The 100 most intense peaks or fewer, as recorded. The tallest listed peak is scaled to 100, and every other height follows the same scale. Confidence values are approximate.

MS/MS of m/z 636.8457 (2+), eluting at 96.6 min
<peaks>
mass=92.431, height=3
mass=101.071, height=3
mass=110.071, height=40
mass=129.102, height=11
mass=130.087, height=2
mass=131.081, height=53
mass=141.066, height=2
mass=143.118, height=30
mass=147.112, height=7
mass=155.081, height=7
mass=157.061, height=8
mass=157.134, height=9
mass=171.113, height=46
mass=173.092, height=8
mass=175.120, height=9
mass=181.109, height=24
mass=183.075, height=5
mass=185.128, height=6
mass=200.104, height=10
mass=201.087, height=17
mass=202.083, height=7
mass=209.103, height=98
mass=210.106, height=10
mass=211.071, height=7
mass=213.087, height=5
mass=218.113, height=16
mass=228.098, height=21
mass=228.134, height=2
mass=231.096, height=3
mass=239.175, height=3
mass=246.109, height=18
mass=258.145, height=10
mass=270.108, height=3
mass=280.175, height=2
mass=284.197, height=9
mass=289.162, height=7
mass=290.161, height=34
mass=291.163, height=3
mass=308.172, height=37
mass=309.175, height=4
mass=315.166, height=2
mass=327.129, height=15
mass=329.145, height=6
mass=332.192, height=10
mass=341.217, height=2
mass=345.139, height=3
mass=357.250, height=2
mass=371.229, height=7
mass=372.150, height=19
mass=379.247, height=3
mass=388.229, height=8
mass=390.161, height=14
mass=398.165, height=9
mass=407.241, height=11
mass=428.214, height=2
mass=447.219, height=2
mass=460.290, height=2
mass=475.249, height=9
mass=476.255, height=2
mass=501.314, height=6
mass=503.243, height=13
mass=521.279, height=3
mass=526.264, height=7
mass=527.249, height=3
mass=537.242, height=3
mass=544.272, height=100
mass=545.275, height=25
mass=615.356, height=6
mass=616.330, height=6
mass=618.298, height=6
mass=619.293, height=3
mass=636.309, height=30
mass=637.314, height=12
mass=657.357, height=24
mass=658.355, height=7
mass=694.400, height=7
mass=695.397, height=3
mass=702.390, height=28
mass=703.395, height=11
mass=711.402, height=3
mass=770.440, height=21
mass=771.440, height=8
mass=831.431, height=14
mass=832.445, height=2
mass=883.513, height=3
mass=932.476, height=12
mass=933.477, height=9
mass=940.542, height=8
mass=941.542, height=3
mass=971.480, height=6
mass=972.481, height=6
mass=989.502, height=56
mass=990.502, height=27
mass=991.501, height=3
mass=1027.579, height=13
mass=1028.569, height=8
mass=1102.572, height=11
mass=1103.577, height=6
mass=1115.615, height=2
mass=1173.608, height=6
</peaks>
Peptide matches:
1. (+57.02)-TSSGIIIPDNAK - high, 90%
Mods: carbamidomethylation on the N-terminus | Chemical formula: C54H93N15O20 | Theoretical neutral mass: 1271.6721 Da | Explained intensity: 38% | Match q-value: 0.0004 | Source protein: Co-chaperonin GroES (groES, P0A0R3) | Protein positions: 21-32
Explained peaks: {"544.27": "y5", "131.08": "a1", "545.28": "y5 isotope", "657.36": "y6", "770.44": "y7", "228.10": "b2-18", "372.15": "b4-18", "246.11": "b2", "218.11": "a2", "327.13": "PDN internal", "390.16": "b4", "503.24": "b5", "1027.58": "y10", "129.10": "y1-18", "332.19": "y3", "258.15": "SGI internal", "475.25": "a5", "398.17": "PDNA internal", "284.20": "GII internal", "771.44": "y7 isotope", "940.54": "y9", "526.26": "y5-18", "658.36": "y6 isotope", "371.23": "SGII internal", "147.11": "y1", "616.33": "b6", "527.25": "y5-17", "711.40": "b7-18", "883.51": "y8", "941.54": "y9 isotope", "476.26": "a5 isotope", "447.22": "y4", "130.09": "y1-17", "315.17": "y3-17"}

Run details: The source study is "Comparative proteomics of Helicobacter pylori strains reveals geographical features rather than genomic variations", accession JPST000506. Conditions of this sample: organism: Helicobacter pylori. Digest: trypsin.